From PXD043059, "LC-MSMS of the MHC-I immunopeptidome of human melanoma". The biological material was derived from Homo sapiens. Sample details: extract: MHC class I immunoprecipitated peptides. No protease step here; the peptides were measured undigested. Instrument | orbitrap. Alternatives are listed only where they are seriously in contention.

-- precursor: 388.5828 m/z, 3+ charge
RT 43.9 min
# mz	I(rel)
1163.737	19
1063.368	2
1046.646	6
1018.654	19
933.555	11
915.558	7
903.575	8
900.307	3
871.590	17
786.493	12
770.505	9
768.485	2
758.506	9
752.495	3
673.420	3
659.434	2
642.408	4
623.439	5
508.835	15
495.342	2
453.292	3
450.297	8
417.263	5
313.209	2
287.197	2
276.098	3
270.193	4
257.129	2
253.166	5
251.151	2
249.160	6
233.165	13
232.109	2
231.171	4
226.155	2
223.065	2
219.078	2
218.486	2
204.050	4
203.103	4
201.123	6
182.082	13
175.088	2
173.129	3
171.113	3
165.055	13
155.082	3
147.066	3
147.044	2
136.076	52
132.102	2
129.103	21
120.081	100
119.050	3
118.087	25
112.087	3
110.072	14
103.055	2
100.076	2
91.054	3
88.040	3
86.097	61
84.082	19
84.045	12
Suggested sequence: FIRPKKYIV (secure, 99%)
Calculated monoisotopic mass: 1162.7226 Da; Precursor mass error: +3.4 ppm; Matched intensity: 65%; Cleavages seen: 7 of 8; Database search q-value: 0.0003; Measured neutral mass: 1162.727 Da
Matched peaks: 120.081 imm(F), 86.097 imm(L/I), 136.076 imm(Y), 118.087 y1, 84.082 imm(K-NH3), 1163.737 parent, 1018.654 a8, 508.835 y8 2+, 233.165 a2, 933.555 b7, 770.505 b6, 903.575 y7, 915.558 b7-H2O, 1046.646 b8, 417.263 b3, 270.193 int. IR, 642.408 b5, 231.171 y2, 752.495 b6-H2O, 112.087 imm(R-NH3), 226.155 int. PK, 495.342 int. IRPK, 100.076 y1-H2O